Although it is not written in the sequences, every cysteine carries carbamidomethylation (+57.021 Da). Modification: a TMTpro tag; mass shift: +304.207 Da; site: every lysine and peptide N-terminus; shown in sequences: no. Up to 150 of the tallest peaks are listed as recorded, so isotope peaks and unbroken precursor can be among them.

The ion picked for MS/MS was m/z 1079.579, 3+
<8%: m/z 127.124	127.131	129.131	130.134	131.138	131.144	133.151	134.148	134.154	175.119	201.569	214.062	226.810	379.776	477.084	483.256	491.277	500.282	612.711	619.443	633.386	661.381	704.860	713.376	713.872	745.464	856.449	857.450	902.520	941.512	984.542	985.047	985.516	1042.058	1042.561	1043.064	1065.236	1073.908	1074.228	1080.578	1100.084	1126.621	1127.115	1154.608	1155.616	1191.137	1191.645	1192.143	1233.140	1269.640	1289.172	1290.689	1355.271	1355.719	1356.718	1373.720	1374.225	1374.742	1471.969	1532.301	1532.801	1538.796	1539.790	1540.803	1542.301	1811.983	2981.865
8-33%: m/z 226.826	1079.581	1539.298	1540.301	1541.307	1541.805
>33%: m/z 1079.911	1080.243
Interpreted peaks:
127.124,reporter ion
127.131,reporter ion
129.131,reporter ion
130.134,reporter ion
131.138,reporter ion
131.144,reporter ion
133.151,reporter ion
134.148,reporter ion
134.154,reporter ion
175.119,y1
483.256,y4-NH3
491.277,b2
500.282,y4
633.386,a4
661.381,b4
704.860,b10-NH3^2
713.376,b10^2
713.872,b10^2 M+1
856.449,y8
857.450,y8 M+1
902.520,b6
941.512,b14^2
984.542,y18^2
985.047,y18^2 M+1
1042.058,y19^2
1042.561,y19^2 M+1
1043.064,y19^2 M+2
1073.908,precursor-NH3^3
1079.581,precursor^3
1079.911,precursor^3 M+1
1080.243,precursor^3 M+2
1080.578,precursor^3 M+3
1126.621,b18^2
1127.115,b18^2 M+1
1154.608,b8
1155.616,b8 M+1
1191.137,b19^2
1191.645,b19^2 M+1
1192.143,b19^2 M+2
1269.640,b9
1355.719,y13
1356.718,y13 M+1
1373.720,y25^2
1374.225,y25^2 M+1
1811.983,y17
Rank 1: GEGILQHDDRPFVISGILEPTGTPLDR
Est. probability: 90%
Intensity explained: 71%
Cleavages seen: 11 of 26
Protein match: ABC-type antimicrobial peptide transporter, permease component (Bd1112, Q6MNW8)
Observed mass: 3235.715 Da
Order not shown by the fragments: G1-E2, G3-I4, L5-Q6, H7-D8, P11-I14, S15-L18, P20-T23, P24-D26

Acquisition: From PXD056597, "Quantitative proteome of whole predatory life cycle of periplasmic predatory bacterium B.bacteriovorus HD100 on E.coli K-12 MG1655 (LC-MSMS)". The sample under study is from Bdellovibrio bacteriovorus HD100. Conditions of this sample: strain: HD100 and K-12 MG1655; material: cell pellet; genotype: wild type; medium: Ca/HEPES buffer. enzyme=trypsin. Acquisition was done on Orbitrap Fusion Lumos.